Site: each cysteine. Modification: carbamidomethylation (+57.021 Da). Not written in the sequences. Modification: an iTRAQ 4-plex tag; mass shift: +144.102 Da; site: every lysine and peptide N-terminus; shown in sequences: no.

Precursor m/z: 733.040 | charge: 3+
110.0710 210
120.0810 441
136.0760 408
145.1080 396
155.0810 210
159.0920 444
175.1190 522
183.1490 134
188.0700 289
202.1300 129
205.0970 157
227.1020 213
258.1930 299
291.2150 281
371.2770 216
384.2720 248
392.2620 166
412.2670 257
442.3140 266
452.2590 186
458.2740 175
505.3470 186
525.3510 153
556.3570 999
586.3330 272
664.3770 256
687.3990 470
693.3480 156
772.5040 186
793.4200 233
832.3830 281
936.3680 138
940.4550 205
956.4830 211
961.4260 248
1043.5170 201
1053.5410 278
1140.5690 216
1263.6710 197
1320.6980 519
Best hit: LIANMPESGPSYEFQLTR 99%
Molecular formula: C95[13C]3H153N24[15N]O30S
Bonds covered: 11 of 17
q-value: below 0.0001
Protein's organism: Mus musculus
Measured neutral mass: 2196.098 Da
Order not fixed by the main ion series: P6-G9, F14-T17
Peak identities: 120.0810: immonium F | 136.0760: immonium Y | 145.1080: cleaved tag | 155.0810: internal-GP | 175.1190: y1 | 227.1020: internal-PE | 258.1930: b1 | 371.2770: b2 | 442.3140: b3 | 556.3570: b4 | 664.3770: y5 | 687.3990: b5 | 793.4200: y6 | 956.4830: y7 | 1043.5170: y8 | 1140.5690: y9

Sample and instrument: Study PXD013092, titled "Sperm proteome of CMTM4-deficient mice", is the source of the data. Sample: Mus musculus. Conditions of this sample: material: sperm; itraq mix: Cmtm4 knockout and wild type. Cleaved with trypsin. Instrument: Q Exactive.